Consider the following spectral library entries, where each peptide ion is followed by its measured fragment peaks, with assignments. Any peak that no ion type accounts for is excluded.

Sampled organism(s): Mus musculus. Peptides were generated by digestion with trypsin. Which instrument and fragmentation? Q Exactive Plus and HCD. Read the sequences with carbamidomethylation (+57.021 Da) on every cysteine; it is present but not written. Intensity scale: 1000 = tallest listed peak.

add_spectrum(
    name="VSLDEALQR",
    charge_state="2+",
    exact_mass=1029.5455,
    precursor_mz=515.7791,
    mz_array=[72.0813,84.0449,86.0968,88.0399,101.0713,102.0553,112.0870,158.0920,159.1125,169.0972,173.1288,175.1187,187.1074,201.1221,229.1171,282.1806,286.1516,303.1769,316.1142,316.1500,416.2619,487.3000,598.3333,616.3406,731.3660,844.4498,931.4812],
    intensity_array=[619,83,1000,17,38,69,27,27,179,32,117,209,228,84,67,40,17,59,25,27,55,126,27,272,410,233,261],
    annotation=["Imm-V","Imm-E-H2O","Imm-L/I","Imm-D","Imm-Q","Imm-E","Imm-R-NH3","y1-NH3+","a2+","b2-H2O+","SL-CO internal","y1+","b2+","SL internal","LD internal","b3-H2O+","y2-NH3+","y2+","DEA internal","SLD internal","y3+","y4+","y5-H2O+","y5+","y6+","y7+","y8+"]
)
Match confidence: 99%

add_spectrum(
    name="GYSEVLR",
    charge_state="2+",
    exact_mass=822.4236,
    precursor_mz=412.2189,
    mz_array=[60.0452,72.0814,84.0449,86.0970,102.0553,112.0871,136.0757,158.0924,175.1189,185.1648,189.0867,193.0971,199.0710,213.1595,217.0816,221.0920,271.1765,288.2033,316.1494,370.2439,387.2711,516.3125,585.3331,603.3455],
    intensity_array=[26,188,58,587,40,25,742,48,387,242,33,1000,23,51,66,134,47,81,48,21,227,140,12,730],
    annotation=["Imm-S","Imm-V","Imm-E-H2O","Imm-L/I","Imm-E","Imm-R-NH3","Imm-Y","y1-NH3+","y1+","VL-CO internal","SE-CO internal","a2+","SE-H2O internal","VL internal","SE internal","b2+","y2-NH3+","y2+","SEV internal","y3-NH3+","y3+","y4+","y5-H2O+","y5+"]
)
Match confidence: 99%

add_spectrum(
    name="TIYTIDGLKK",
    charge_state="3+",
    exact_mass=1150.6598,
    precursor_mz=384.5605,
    mz_array=[84.0813,86.0970,88.0397,129.1024,130.0860,136.0757,147.1127,187.1440,197.1289,215.1392,237.1233,247.1071,257.1973,265.1180,275.2071,286.1391,445.3130,560.3401,655.4108,673.4229,756.4656,774.4694],
    intensity_array=[116,581,14,273,48,738,59,1000,13,105,185,35,15,73,81,46,97,174,12,212,11,141],
    annotation=["Imm-K-NH3","Imm-L/I","Imm-D","y1-H2O+","y1-NH3+","Imm-Y","y1+","a2+","b2-H2O+","b2+","YT-CO internal","YT-H2O internal","y2-H2O+","YT internal","y2+","IDG internal","y4+","y5+","y6-H2O+","y6+","y7-H2O+","y7+"]
)
Match confidence: 99%